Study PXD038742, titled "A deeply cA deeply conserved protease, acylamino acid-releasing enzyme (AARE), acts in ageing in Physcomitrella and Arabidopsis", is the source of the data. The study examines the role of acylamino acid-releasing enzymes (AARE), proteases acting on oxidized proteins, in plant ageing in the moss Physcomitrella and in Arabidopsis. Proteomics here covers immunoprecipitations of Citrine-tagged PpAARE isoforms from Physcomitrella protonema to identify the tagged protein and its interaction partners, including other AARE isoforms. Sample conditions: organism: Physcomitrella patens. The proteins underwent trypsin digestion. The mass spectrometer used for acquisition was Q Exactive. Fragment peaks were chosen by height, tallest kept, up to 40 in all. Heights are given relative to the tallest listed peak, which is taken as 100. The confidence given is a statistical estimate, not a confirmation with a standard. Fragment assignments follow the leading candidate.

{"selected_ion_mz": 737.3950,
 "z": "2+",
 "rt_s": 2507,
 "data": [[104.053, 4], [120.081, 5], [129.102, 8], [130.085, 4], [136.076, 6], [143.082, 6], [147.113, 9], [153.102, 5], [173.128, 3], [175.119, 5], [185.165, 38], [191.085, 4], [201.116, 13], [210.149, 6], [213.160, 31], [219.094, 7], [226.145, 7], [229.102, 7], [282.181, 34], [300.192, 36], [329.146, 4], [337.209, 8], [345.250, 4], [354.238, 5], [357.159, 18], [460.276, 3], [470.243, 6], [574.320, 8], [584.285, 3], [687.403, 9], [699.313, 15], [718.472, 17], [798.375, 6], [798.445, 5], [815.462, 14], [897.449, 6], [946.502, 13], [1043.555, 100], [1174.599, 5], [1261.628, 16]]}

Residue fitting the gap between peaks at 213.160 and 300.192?
It works out to 87.032, which fits serine (S) (residue mass 87.032).

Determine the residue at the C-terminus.
K, lysine.

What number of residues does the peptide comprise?
13 residues.

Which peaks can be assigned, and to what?
1043.555 (y(9)), 185.165 (a(2)), 300.192 (b(3)), 282.181 (b(3)-18), 213.160 (b(2)), 357.159 (internal-PMQ), 1261.628 (y(11)), 699.313 (internal-PMQIND), 815.462 (y(7)), 946.502 (y(8)), 687.403 (y(6)), 147.113 (y(1)), 574.320 (y(5)), 129.102 (y(1)-18), 229.102 (internal-MP), 470.243 (internal-PMQI), 1174.599 (y(10)), 329.146 (internal-NDV), 104.053 (immonium M), 130.085 (y(1)-17), 345.250 (y(3)), 460.276 (y(4)), 584.285 (internal-PMQIN)

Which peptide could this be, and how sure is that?
  VLSMPMQINDVVK - firm

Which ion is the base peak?
m/z: 1043.555 | Ion: y(9) | Description: the last 9 residues (PMQINDVVK), charge 1+